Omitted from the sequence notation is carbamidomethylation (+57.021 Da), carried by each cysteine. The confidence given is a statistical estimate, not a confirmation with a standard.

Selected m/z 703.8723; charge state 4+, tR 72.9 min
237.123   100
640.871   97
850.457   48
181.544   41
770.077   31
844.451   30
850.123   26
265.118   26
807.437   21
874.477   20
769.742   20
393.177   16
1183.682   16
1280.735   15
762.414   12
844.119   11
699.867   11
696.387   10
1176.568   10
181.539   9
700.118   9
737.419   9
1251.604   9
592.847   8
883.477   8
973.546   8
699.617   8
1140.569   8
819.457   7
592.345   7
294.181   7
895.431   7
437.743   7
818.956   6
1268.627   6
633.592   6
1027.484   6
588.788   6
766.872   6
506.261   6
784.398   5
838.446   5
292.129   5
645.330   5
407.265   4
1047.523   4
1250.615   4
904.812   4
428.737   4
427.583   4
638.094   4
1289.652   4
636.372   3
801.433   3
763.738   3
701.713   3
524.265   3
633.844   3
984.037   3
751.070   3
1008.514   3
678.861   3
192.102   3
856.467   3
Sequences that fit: {"TYQLGFHSIELNEPPLVHTAASLFK": 0.99}
Chemical formula: C131H198N32O37
Calculated monoisotopic mass: 2811.4596 Da
Mass error: +0.2 ppm
Bond coverage: 15 of 24
Labelled peaks: a2 (237.123); b2 (265.118); YQ internal (292.129); y2 (294.181); b3 (393.177); y3 (407.265); y12 3+ (427.583); y8-H2O 2+ (428.737); y8 2+ (437.743); b4 (506.261); b9 2+ (524.265); b10 2+ (588.788); y11 2+ (592.345); y11 2+ isotope (592.847); y6 (636.372); y12 2+ (640.871); b11 2+ (645.330); y13-H2O 2+ (696.387); parent-NH3 4+ (699.617); parent-NH3 4+ isotope (699.867); parent-NH3 4+ 2nd isotope (700.118); y19 3+ (701.713); y7 (737.419); y14 2+ (762.414); b13 2+ (766.872); y21 3+ (769.742); y21 3+ isotope (770.077); y22 3+ (807.437); y15 2+ (818.956); y15 2+ isotope (819.457); y23 3+ (850.123); y23 3+ isotope (850.457); y8-H2O (856.467); y8 (874.477); y16 2+ (883.477); y9 (973.546); b9 (1047.523); b10 (1176.568); y11 (1183.682); y12 (1280.735); b11 (1289.652)

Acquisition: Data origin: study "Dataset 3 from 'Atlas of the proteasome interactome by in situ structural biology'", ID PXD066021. Sample organism: Homo sapiens. Conditions of this sample: strain: HCT116; material: cells; genotype: RPN11 biotin-TEV tagged knock-in; treatment: in situ SDA UV crosslinking. Cleaved with trypsin. Instrument for these spectra: Orbitrap Eclipse.